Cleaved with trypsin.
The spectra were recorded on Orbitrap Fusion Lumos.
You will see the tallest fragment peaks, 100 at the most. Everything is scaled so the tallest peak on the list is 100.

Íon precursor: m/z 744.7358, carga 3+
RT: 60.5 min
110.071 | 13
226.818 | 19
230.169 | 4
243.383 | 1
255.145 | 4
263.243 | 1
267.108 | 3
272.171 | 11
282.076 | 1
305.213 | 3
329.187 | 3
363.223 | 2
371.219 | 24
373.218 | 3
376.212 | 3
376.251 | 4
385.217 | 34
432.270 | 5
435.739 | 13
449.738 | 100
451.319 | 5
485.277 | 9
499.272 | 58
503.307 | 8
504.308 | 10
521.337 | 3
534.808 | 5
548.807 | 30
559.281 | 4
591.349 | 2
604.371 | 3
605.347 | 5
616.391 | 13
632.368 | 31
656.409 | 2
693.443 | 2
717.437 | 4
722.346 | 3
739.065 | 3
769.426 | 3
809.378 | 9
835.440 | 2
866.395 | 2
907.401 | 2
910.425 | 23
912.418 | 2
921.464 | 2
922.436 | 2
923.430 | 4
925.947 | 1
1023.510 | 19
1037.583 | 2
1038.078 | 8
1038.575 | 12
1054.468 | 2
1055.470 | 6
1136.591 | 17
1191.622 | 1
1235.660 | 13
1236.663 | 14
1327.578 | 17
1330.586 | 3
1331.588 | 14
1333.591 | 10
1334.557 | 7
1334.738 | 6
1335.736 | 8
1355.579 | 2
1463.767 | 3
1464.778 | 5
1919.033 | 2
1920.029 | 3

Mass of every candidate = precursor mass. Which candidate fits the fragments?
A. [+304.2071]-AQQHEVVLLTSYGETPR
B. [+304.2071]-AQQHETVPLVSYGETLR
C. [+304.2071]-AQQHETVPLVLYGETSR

Candidate A, [+304.2071]-AQQHEVVLLTSYGETPR. The counts of b and y ions that match are 20 for A, 9 for B and 9 for C.

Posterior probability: 0.99
Peaks accounted for: imm(H) 110.071, y2-NH3 255.145, int HE 267.108, y2 272.171, intact tag 305.213, y3 373.218, b4-H2O++ 376.212, b1 376.251, b4++ 385.217, b5++ 449.738, b6++ 499.272, b2 504.308, b7++ 548.807, y5 559.281, a3 604.371, b8++ 605.347, b3 632.368, y6 722.346, parent-NH3+++ 739.065, b4 769.426, y7 809.378, y8 910.425, y9 1023.510, y10 1136.591, y11 1235.660, y11 13C 1236.663, y12 1334.738, y12 13C 1335.736, y13 1463.767, y13 13C 1464.778